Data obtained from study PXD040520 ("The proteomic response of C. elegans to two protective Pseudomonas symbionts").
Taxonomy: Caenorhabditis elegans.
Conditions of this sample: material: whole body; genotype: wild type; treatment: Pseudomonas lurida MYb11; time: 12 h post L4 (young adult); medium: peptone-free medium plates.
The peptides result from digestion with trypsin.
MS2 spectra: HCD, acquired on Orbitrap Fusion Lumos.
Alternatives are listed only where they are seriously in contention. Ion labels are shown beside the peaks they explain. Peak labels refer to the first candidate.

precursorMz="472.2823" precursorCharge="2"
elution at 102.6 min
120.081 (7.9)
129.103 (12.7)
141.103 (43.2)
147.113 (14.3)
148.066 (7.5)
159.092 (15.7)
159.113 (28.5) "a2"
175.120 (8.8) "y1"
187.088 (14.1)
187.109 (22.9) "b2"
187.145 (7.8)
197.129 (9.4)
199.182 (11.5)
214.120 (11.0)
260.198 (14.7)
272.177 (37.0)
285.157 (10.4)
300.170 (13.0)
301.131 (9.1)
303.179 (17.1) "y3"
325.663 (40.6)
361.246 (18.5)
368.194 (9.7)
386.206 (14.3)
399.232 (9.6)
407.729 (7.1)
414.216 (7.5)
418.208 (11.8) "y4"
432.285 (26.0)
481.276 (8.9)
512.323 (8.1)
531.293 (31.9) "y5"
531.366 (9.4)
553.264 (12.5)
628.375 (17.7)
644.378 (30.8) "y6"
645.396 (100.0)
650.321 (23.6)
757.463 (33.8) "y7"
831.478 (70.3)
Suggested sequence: SVLLLDAGR
Confidence: 0.99
Formula: C41H74N12O13 | Mass error: +0.2 ppm | Bond coverage: 6 of 8 | Taxon: Caenorhabditis elegans | Neutral mass: 942.550 Da | Stretches of unproven order: S1-V2, A7-G8
Likely also present: IWNVATLK, 2+, precursor 472.78. Ions: y1 (147.11), y2 (260.20), b2 (300.17), y3 (361.25), b3 (414.22), y4 (432.29), y6 (645.40), y7 (831.48)